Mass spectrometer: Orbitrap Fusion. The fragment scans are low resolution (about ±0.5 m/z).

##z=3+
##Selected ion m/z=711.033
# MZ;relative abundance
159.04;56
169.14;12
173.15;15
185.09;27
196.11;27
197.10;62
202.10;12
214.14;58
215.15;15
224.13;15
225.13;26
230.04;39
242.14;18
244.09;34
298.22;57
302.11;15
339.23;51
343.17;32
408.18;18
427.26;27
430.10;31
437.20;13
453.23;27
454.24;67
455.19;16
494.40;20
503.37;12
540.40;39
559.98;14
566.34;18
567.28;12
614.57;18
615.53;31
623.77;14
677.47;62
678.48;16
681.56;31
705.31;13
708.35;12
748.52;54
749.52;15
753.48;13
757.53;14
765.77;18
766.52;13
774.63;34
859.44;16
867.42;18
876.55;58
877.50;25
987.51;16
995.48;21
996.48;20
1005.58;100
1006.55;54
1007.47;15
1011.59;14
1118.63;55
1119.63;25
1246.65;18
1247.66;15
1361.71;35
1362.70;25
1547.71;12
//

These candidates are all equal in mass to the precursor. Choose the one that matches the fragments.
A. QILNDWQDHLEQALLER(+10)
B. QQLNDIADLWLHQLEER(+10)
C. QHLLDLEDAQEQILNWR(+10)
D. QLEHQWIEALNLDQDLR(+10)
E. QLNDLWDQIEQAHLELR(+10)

Option E, QLNDLWDQIEQAHLELR(+10).

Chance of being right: 0.99
Ions assigned:
  159.04 Imm-W
  185.09 y1+
  214.14 a2+
  224.13 b2-H2O+
  225.13 b2-NH3+
  242.14 b2+
  298.22 y2+
  339.23 y5++ or b3-NH3+
  427.26 y3+
  453.23 b4-H2O+
  454.24 b4-NH3+
  455.19 b4-NH3+ 13C
  494.40 y8-H2O++
  503.37 y8++
  540.40 y4+
  559.98 y9++
  566.34 b5-H2O+
  623.77 y10++
  677.47 y5+
  678.48 y5+ 13C
  681.56 y11++
  705.31 p-H2O+++
  748.52 y6+
  749.52 y6+ 13C
  753.48 b6-NH3+
  774.63 y12++
  859.44 y7-NH3+
  867.42 b7-H2O+
  876.55 y7+
  877.50 y7+ 13C
  987.51 y8-H2O+
  995.48 b8-H2O+
  1005.58 y8+
  1006.55 y8+ 13C
  1118.63 y9+
  1119.63 y9+ 13C
  1246.65 y10+
  1247.66 y10+ 13C
  1361.71 y11+
  1362.70 y11+ 13C
  1547.71 y12+